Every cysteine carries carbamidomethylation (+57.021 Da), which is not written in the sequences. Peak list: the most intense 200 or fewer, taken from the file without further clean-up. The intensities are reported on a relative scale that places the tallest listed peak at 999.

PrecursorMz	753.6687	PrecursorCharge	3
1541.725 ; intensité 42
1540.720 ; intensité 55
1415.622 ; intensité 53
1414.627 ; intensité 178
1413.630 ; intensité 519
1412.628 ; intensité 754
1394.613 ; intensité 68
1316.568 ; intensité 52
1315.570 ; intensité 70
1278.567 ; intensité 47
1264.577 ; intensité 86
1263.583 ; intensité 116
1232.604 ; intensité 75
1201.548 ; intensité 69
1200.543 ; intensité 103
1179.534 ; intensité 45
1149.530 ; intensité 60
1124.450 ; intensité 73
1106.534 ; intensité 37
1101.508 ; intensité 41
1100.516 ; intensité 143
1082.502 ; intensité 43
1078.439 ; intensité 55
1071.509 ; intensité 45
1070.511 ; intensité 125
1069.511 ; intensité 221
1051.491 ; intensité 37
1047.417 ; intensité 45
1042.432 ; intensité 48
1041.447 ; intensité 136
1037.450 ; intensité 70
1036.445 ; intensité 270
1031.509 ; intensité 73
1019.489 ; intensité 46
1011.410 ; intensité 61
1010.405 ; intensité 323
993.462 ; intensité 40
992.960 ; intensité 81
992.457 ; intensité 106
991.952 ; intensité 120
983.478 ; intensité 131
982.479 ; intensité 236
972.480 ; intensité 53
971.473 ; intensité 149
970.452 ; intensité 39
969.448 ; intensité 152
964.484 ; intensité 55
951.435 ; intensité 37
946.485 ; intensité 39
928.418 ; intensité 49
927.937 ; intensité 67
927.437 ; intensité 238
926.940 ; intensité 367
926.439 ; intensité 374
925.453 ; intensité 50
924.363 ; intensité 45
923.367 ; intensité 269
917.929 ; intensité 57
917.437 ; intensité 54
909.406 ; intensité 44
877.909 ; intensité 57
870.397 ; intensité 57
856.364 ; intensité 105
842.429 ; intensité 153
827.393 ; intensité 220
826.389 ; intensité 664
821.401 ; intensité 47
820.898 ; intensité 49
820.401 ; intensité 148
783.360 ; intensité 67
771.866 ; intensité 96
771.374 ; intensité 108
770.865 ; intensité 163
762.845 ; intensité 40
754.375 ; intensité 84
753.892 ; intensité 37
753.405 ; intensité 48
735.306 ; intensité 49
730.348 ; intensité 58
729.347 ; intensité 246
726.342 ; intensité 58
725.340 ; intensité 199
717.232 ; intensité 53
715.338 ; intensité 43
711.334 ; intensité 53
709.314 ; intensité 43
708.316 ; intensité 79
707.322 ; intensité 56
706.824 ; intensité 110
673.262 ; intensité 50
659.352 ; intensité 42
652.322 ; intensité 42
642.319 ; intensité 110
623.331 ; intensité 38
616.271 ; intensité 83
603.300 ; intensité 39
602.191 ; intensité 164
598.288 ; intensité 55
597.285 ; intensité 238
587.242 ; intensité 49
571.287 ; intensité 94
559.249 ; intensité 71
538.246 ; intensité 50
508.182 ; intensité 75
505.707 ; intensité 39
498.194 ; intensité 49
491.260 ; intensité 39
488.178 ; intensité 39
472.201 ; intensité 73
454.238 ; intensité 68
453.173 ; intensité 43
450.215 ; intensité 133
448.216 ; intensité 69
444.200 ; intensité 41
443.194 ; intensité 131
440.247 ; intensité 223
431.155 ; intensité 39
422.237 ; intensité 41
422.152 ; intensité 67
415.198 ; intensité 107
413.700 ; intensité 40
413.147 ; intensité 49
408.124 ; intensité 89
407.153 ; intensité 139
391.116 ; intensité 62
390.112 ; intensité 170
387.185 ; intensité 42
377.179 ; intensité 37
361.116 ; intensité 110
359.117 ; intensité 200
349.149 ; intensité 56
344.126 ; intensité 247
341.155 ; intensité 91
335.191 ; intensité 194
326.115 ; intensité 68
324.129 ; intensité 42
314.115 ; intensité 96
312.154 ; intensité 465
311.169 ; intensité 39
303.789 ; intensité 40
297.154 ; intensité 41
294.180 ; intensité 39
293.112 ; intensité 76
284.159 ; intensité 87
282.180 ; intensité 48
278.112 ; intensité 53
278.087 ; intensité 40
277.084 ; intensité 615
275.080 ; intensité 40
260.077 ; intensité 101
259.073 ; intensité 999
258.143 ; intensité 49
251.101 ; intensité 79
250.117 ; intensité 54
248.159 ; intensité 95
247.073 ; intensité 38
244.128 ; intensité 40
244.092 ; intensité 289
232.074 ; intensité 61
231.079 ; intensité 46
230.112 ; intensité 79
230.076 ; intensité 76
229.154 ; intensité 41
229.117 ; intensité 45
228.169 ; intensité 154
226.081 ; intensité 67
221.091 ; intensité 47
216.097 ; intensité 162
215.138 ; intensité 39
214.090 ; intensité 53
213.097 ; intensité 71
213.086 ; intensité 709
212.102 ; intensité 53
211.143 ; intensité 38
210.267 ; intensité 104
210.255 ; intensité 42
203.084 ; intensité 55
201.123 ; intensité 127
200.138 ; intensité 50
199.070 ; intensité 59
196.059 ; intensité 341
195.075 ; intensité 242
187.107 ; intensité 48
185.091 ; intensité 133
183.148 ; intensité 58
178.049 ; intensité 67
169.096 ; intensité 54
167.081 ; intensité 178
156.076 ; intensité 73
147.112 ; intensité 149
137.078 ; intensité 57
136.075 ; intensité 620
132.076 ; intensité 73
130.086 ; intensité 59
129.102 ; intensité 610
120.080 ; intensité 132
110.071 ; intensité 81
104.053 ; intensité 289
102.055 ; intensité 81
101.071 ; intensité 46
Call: EM(ox)MPDVKPDMSGVTQFDSTK (99%)
Elemental formula: C94H151N23O35S3 | Theoretical neutral mass: 2257.9905 Da | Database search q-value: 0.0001 | Protein match: Microtubule-associated protein futsch-like (LOC116298974, A0A6P8ICI1) | Position in protein: 116-135 | Termini: one end was not made by the enzyme
Fragment matches: 147.112 = y1, 248.159 = y2, 335.191 = y3, 450.215 = y4, 597.285 = y5, 725.340 = y6, 826.389 = y7, 413.700 = y7^2+, 925.453 = y8, 982.479 = y9, 1069.511 = y10, 1200.543 = y11, 1315.570 = y12, 1412.628 = y13, 706.824 = y13^2+, 1540.720 = y14, 770.865 = y14^2+, 820.401 = y15^2+, 877.909 = y16^2+, 926.439 = y17^2+, 991.952 = y18^2+, 277.084 = b2, 408.124 = b3, 129.102 = y1-H2O, 130.086 = y1-NH3, 708.316 = y6-NH3, 1051.491 = y10-H2O, 1394.613 = y13-H2O, 917.437 = y17-H2O^2+, 213.086 = b2-CH4SO, 259.073 = b2-H2O, 344.126 = b3-CH4SO, 390.112 = b3-H2O, 602.191 = b5-H2O, 102.055 = a1, 201.123 = int(VT), 212.102 = int(TQ-H2O), 228.169 = int(VK), 230.112 = int(TQ), 244.128 = int(SGV), 247.073 = int(DM), 258.143 = int(GVT), 312.154 = int(PDV), 377.179 = int(TQF), 431.155 = int(PDMS), 440.247 = int(PDVK), 443.194 = int(MPDV), 488.178 = int(PDMSG), 587.242 = int(PDMSGV), 652.322 = int(PDVKPD), 101.071 = imm Q, 104.053 = imm M, 120.080 = imm F, 214.090 = b2-CH4SO isotope, 260.077 = b2-H2O isotope, 278.087 = b2 isotope, 391.116 = b3-H2O isotope, 444.200 = int(MPDV) isotope, 598.288 = y5 isotope, 707.322 = y13^2+ isotope, 709.314 = y6-NH3 isotope, 726.342 = y6 isotope, 820.898 = y15^2+ isotope, 821.401 = y15^2+ 2nd isotope, 827.393 = y7 isotope, 926.940 = y17^2+ isotope, 927.437 = y17^2+ 2nd isotope, 927.937 = y17^2+ 3rd isotope, 983.478 = y9 isotope, 992.457 = y18^2+ isotope, 992.960 = y18^2+ 2nd isotope, 993.462 = y18^2+ 3rd isotope, 1070.511 = y10 isotope, 1071.509 = y10 2nd isotope, 1201.548 = y11 isotope, 1316.568 = y12 isotope, 1413.630 = y13 isotope, 1414.627 = y13 2nd isotope, 1415.622 = y13 3rd isotope, 1541.725 = y14 isotope

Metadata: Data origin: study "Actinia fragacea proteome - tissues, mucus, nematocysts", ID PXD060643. The sample originates from Actinia fragacea. The digest was prepared with trypsin. Fragmentation: HCD; instrument: Q Exactive HF.